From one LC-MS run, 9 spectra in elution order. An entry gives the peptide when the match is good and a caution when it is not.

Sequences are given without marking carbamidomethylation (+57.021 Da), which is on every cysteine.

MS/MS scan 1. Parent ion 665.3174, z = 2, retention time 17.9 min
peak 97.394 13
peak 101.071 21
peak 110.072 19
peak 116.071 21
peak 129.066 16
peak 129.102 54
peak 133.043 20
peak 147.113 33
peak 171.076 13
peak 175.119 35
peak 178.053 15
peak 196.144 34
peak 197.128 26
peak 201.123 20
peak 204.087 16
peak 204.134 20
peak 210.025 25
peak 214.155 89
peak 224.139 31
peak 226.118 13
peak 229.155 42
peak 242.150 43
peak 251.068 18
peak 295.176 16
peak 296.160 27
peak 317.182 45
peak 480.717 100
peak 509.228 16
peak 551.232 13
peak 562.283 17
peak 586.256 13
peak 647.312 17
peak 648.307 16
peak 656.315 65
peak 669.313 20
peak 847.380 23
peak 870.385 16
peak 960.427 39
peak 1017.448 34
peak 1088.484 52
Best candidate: QIAGP(ox)P(ox)GDTGSP(ox)GK (0.75)
Fragment ions: a1 (101.071), int(AG) (129.066), y1-H2O (129.102), y1 (147.113), int(GP(ox)) (171.076), y2 (204.134), a2 (214.155), b2-H2O (224.139), b2 (242.150), b3-H2O (295.176), b3-NH3 (296.160), y3 (317.182), y10^2 (480.717), y11^2 (509.228), y6 (562.283), precursor-H2O^2 (656.315), y9 (847.380), y10 (960.427), y11 (1017.448), y12 (1088.484)

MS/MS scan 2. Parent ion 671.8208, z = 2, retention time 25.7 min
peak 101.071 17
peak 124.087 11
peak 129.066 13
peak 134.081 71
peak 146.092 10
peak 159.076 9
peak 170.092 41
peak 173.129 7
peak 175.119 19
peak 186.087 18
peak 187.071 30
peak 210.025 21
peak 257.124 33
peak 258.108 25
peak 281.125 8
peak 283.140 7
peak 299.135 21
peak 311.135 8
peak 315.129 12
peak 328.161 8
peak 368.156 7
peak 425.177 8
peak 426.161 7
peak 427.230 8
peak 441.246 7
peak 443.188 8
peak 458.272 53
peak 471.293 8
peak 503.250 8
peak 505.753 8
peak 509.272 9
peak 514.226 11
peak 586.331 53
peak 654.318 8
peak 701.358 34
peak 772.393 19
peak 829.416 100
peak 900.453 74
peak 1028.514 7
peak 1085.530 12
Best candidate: GEAGQAGADGAP(ox)GLR (0.70)
Fragment ions: imm Q (101.071), int(AG) (129.066), a2 (159.076), y1 (175.119), int(GQ) (186.087), b2 (187.071), int(AGQ) (257.124), b3 (258.108), int(GAP(ox)G) (299.135), b4 (315.129), int(AGQA) (328.161), b5-H2O (425.177), b5-NH3 (426.161), y4-NH3 (441.246), b5 (443.188), y4 (458.272), y11-H2O^2 (505.753), b6 (514.226), y6 (586.331), y7 (701.358), y8 (772.393), y9 (829.416), y10 (900.453), y11 (1028.514), y12 (1085.530)

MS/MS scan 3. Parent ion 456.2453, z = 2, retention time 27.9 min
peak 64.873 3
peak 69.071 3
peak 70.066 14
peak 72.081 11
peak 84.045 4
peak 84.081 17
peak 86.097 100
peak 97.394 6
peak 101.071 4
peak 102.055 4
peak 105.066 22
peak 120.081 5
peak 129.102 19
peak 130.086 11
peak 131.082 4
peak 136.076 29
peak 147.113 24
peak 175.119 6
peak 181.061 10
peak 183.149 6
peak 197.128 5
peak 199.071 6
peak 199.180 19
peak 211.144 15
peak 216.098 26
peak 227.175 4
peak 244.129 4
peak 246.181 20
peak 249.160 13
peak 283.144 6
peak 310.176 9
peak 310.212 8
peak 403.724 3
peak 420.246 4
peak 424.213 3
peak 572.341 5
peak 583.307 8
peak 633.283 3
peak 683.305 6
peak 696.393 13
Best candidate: SQIYSSVK (0.99)
Elemental formula: C40H66N10O14
Precursor error: +0.1 ppm
From protein: Perilipin (PLOB_00000791, A0ABN8N6X8)
Protein positions: 34-41
Peptide ends: one end was not made by the enzyme
Fragment ions: imm V (72.081), imm Q-NH3 (84.045), imm K-NH3 (84.081), imm L/I (86.097), imm Q (101.071), y1-H2O (129.102), y1-NH3 (130.086), imm Y (136.076), y1 (147.113), b2-NH3 (199.071), b2 (216.098), y2 (246.181), y7-H2O^2 (403.724), y4 (420.246), y5 (583.307), y6 (696.393)

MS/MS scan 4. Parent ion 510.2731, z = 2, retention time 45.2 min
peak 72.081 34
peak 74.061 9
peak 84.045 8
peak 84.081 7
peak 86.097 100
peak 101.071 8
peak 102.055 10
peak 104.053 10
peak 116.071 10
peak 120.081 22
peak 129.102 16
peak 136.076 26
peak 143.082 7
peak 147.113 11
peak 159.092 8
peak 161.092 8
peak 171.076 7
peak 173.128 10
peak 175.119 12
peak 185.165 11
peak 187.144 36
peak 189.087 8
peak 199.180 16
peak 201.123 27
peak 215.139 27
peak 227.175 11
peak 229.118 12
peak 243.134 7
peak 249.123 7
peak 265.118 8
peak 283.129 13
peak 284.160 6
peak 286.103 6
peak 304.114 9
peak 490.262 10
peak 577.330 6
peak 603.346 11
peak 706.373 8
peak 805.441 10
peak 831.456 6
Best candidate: STDLLEVSR (0.85)
Elemental formula: C42H74N12O17
Precursor error: +2.1 ppm
From protein: Calponin-homology (CH) domain-containing protein (PLOB_00033707, A0ABN8P0T3)
Protein positions: 13-21
Peptide ends: one end was not made by the enzyme
Fragment ions: imm V (72.081), imm T (74.061), imm E-H2O (84.045), imm L/I (86.097), imm E (102.055), a2 (161.092), b2-H2O (171.076), y1 (175.119), b2 (189.087), b3-H2O (286.103), b3 (304.114), y4 (490.262), y5 (603.346), y7 (831.456)

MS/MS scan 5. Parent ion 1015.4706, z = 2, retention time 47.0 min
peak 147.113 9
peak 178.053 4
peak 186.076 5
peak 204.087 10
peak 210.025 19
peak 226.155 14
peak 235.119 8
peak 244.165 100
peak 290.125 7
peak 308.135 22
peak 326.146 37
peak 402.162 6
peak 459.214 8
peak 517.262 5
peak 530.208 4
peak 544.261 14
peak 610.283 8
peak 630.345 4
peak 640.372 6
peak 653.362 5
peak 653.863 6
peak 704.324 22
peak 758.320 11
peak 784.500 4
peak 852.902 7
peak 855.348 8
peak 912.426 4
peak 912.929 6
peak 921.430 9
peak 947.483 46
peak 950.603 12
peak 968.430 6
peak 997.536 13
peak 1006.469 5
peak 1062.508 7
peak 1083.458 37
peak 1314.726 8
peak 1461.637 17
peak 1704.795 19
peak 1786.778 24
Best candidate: no reliable match

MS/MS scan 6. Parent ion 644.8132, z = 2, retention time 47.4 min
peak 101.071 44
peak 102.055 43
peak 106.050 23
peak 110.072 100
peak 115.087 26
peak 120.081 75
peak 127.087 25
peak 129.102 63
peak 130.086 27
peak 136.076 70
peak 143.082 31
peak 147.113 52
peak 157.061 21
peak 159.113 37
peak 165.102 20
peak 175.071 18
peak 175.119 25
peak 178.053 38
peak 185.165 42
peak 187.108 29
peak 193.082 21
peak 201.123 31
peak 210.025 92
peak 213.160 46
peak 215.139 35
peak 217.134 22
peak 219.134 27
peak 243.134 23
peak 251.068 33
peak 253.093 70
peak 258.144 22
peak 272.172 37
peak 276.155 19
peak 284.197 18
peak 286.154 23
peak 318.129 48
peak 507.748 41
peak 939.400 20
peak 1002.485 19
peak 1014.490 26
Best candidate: HDISLFANDEK (0.70)
Fragment ions: imm E (102.055), imm H (110.072), imm F (120.081), y1-H2O (129.102), y1-NH3 (130.086), y1 (147.113), b2 (253.093), y2-H2O (258.144), y2 (276.155)

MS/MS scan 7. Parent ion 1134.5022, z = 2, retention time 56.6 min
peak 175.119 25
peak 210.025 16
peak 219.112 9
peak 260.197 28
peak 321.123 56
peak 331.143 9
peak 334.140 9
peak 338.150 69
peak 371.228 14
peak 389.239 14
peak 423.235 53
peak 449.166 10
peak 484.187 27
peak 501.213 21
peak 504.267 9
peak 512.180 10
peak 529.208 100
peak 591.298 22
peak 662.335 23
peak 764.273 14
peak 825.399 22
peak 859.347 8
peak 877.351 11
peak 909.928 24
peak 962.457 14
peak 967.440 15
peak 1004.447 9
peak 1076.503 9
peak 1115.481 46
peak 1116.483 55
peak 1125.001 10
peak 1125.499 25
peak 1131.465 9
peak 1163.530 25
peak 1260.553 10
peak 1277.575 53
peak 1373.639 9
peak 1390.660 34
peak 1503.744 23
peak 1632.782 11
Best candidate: FADDGEELLNSNHYASDEIK at M+1 (0.90)
Elemental formula: C97H143N25O38
From protein: Spectrin alpha chain (PLOB_00023024, A0ABN8NM60)
Protein positions: 423-442
Fragment ions: b2 (219.112), y2 (260.197), b3 (334.140), y3-H2O (371.228), y3 (389.239), b4 (449.166), y4 (504.267), y5 (591.298), y6 (662.335), b7 (764.273), y7 (825.399), b8-H2O (859.347), b8 (877.351), y16^2 (909.928), y8 (962.457), y17^2 (967.440), y9 (1076.503), precursor-H2O^2 (1125.001), precursor-NH3^2 (1125.499), y10 (1163.530), y11-NH3 (1260.553), y11 (1277.575), y12-NH3 (1373.639), y12 (1390.660), y13 (1503.744), y14 (1632.782)

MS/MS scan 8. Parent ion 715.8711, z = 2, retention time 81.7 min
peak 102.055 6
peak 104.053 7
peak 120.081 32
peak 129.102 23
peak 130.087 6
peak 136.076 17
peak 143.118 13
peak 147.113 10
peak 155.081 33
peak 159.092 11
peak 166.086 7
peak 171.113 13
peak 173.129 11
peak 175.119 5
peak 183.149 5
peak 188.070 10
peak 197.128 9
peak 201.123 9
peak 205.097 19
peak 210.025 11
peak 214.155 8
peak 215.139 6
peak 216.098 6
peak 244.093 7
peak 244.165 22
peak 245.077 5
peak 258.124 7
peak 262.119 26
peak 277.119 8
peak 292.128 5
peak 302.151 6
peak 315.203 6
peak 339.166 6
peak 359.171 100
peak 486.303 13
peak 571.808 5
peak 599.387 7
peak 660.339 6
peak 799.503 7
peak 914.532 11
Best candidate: TNLAM(ox)ITPTIPGW (0.80)
Fragment ions: imm M (104.053), imm W (159.092), y1 (205.097), b2 (216.098), y2 (262.119), y3 (359.171), b6 (660.339)

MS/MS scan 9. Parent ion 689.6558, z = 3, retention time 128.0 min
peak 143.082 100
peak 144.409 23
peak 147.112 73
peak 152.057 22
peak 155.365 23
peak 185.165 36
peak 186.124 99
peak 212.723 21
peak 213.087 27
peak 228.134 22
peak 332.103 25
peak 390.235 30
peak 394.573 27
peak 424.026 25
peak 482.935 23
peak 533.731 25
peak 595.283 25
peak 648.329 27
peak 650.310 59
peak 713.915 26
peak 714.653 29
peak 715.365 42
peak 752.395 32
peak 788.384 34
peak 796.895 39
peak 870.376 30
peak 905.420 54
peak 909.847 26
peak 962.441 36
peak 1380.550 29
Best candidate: AANGCYIQGHQNGSFAATAK at M+1 (0.90)
Elemental formula: C87H132N28O29S
From protein: Fascin-like domain-containing protein (PLOB_00005541, A0ABN8QFW9)
Protein positions: 470-489
Fragment ions: b2 (143.082), y1 (147.112), int(NGC) (332.103), y4 (390.235), y13-NH3^2 (650.310), y14^2 (715.365), y8 (752.395), y15-NH3^2 (788.384), y15^2 (796.895), y17^2 (905.420), y18^2 (962.441)

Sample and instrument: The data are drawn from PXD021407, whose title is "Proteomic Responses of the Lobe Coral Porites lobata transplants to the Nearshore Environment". Organism(s): Porites lobata. Reciprocal transplant experiment with lobe coral colonies from a polluted nearshore site and a less polluted offshore site, testing whether the populations are locally adapted. Fragments of three colonies per population were back- or cross-transplanted for 30 days (4 origin-by-site treatments) and the coral host proteome was compared. Coral host S9 fraction in 6 M urea, centrifuged to remove zooxanthellae; reduced, alkylated, trypsin-digested; nanoLC C18 (5-35% acetonitrile, 90 min) on Q Exactive, top-20 DDA, triplicate injections, QC every 5th injection. Conditions of this sample: material: coral fragment; extract: host S9 post-mitochondrial protein fraction, tryptic digest. Proteolytic enzyme: trypsin. Spectra were recorded on Q Exactive using HCD fragmentation.